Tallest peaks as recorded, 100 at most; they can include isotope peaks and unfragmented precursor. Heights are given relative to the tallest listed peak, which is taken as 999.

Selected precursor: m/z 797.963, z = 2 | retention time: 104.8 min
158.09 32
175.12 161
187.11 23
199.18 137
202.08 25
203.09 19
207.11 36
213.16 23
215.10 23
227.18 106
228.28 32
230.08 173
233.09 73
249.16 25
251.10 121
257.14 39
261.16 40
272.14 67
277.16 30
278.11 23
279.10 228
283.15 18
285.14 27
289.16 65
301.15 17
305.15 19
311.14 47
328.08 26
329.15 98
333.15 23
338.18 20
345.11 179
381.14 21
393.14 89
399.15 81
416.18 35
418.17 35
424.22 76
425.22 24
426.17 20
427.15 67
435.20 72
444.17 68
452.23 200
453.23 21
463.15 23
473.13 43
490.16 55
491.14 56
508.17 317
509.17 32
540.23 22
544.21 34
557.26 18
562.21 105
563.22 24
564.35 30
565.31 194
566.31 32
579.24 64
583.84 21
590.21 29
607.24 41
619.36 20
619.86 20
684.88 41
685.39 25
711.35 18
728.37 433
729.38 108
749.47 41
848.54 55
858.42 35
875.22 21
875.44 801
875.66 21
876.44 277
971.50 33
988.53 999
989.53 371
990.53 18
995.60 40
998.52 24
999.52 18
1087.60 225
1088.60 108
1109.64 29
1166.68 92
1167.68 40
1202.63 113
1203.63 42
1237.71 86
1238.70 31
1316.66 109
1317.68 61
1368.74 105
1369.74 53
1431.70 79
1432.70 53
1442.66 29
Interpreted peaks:
- 175.12: y1
- 338.18: y2
- 564.35: y4
- 749.47: y5
- 848.54: y6
- 995.60: y7
- 1109.64: y8
- 1166.68: y9
- 583.84: y9^2
- 1237.71: y10
- 619.36: y10^2
- 1368.74: y11
- 684.88: y11^2
- 227.18: b2
- 158.09: y1-NH3
- 199.18: a2
- 619.86: y10^2 isotope
- 1167.68: y9 isotope
- 1369.74: y11 isotope
Potential peptides:
* LIMAGNFVK[Carbamidomethyl]LIYR - 40%
Neutral mass: 1593.911 Da

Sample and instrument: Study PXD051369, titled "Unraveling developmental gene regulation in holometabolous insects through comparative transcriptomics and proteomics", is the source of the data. Organism: Bombyx mori. Sample details: material: whole animal; time: pupa, day 3 post-pupation; stage: pupa. Proteolysis: trypsin. The peptide ions were fragmented by HCD; the mass spectrometer was Orbitrap Exploris 480.